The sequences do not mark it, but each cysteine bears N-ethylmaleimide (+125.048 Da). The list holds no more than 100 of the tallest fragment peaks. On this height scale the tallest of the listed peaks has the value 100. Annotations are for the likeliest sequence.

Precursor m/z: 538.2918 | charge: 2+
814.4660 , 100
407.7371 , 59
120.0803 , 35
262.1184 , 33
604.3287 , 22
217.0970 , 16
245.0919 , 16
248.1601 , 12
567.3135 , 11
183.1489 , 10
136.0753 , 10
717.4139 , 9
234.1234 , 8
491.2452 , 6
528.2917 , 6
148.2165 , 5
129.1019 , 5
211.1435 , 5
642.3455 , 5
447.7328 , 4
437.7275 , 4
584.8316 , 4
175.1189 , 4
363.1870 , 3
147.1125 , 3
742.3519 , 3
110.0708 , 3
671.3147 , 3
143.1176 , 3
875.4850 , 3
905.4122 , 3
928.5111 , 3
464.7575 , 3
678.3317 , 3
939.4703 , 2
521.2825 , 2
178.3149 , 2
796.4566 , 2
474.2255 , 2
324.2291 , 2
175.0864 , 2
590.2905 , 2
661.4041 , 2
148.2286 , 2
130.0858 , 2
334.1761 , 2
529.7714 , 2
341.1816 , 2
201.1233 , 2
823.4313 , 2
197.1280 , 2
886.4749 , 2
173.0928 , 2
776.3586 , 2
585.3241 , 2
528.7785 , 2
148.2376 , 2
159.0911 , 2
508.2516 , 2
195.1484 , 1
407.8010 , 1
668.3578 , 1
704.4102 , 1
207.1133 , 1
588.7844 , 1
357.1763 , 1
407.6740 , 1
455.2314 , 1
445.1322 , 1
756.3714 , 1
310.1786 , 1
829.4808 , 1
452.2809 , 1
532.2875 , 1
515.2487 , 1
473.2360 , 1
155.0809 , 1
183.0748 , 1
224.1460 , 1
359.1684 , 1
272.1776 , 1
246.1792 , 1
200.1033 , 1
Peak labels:
| m/z | ion |
|---|---|
| 120.0803 | imm F |
| 129.1019 | y1-H2O |
| 130.0858 | y1-NH3 |
| 147.1125 | y1 |
| 183.1489 | internal-PI-CO |
| 211.1435 | internal-PI |
| 234.1234 | a2 |
| 245.0919 | b2-NH3 |
| 248.1601 | y2 |
| 262.1184 | b2 |
| 324.2291 | internal-PIL |
| 357.1763 | internal-LQD |
| 359.1684 | b3 |
| 363.1870 | y3 |
| 407.7371 | y7++ |
| 455.2314 | b4-NH3 |
| 464.7575 | y8++ |
| 473.2360 | y4-H2O |
| 491.2452 | y4 |
| 567.3135 | internal-PILQD |
| 604.3287 | y5 |
| 668.3578 | internal-PILQDT |
| 717.4139 | y6 |
| 796.4566 | y7-H2O |
| 814.4660 | y7 |
| 928.5111 | y8 |
Matches:
* FNPILQDTK: 0.99
Modified residues: none; Elemental formula: C49H78N12O15; Share of listed intensity explained: 71%; Cleavages seen: 8 of 8; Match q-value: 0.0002; Measured neutral mass: 1074.569 Da; Residues whose order the peaks leave open: none

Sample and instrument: Species in the dataset: Yarrowia lipolytica and Rhodotorula toruloides. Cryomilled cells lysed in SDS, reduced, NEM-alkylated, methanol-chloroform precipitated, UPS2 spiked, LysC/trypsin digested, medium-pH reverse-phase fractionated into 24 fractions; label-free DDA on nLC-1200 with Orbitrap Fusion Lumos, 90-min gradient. Conditions of this sample: strain: IFO0880; material: cells; method: label-free data-dependent acquisition, Orbitrap Fusion Lumos. Peptides were generated by digestion with trypsin. MS2 fragmentation method: HCD.